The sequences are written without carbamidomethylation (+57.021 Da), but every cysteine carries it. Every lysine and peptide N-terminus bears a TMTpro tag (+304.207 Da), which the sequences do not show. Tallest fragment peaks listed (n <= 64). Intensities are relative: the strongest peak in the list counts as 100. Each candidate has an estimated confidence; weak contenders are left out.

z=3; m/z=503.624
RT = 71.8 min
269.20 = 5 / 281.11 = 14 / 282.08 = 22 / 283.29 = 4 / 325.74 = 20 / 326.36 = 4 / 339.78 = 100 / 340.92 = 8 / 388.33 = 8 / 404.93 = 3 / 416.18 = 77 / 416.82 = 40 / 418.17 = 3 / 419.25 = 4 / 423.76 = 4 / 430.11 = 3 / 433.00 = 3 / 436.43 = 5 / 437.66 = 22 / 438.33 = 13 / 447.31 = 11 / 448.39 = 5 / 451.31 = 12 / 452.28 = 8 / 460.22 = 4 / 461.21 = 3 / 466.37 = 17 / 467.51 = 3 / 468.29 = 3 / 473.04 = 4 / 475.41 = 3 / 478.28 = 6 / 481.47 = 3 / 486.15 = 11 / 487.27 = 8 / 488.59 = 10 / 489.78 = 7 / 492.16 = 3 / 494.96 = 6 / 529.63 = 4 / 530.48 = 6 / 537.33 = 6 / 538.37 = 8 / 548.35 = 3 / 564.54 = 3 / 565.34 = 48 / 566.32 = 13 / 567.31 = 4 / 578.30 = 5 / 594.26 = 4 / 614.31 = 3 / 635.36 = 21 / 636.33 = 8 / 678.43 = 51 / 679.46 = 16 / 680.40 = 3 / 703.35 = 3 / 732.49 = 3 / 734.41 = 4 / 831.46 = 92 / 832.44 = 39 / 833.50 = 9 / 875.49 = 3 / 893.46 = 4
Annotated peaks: 578.30 = y5 | 635.36 = y6 | 734.41 = y7 | 831.46 = y8 | 416.18 = y8^2 | 565.34 = b2 | 678.43 = b3 | 339.78 = b3^2 | 437.66 = b5^2 | 466.37 = b6^2 | 566.32 = b2 13C | 636.33 = y6 13C | 679.46 = b3 13C | 832.44 = y8 13C
Sequence: M[+15.9949]ILPVGAANFR
Conf.: 0.99
Mods: oxidation on M1 | Calculated monoisotopic mass: 1507.8506 Da | Cleavages seen: 5 of 10 | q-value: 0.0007 | Organism: Homo sapiens | Neutral mass: 1507.850 Da | Termini: one end was not made by the enzyme | Order not shown by the fragments: M1-I2, A7-R11

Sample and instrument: The specimen is from Homo sapiens. Retina punches were lysed in SDS/TEAB by bead beating and sonication, then S-Trap trypsin digested and TMTpro 16-plex labelled. The mixture was split into 20 online high-pH fractions, then run on low-pH 140-min RP LC on an Orbitrap Eclipse with SPS-MS3. Sample details: material: retina (macular punch inferior to fovea); mixed in multiplex: post-mortem interval 12 h and 18 h, 7 donors; fraction: high pH fraction 32% acetonitrile. The enzyme used for digestion was trypsin. Instrument: Orbitrap Eclipse (fragmentation by CID). Low-resolution MS/MS; allow 0.5 m/z on fragment masses.